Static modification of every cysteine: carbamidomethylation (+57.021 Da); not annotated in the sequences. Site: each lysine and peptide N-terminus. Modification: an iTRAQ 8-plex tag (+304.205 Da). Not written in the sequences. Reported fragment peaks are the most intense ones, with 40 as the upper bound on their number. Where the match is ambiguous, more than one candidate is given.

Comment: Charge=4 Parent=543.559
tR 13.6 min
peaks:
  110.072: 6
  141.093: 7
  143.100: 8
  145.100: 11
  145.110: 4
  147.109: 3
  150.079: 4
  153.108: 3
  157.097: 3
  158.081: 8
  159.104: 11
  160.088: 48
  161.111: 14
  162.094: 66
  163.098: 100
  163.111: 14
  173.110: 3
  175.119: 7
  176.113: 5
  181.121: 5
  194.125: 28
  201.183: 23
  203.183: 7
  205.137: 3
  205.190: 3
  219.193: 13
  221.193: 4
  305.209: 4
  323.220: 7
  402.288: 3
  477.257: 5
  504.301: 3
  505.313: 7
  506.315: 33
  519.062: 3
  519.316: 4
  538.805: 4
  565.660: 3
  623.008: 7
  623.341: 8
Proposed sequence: no confident match
Observed mass: 2170.207 Da

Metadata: The sample derives from Homo sapiens. Sample conditions: material: uterosacral ligament connective tissue. Digestion: trypsin. Recorded on Q Exactive.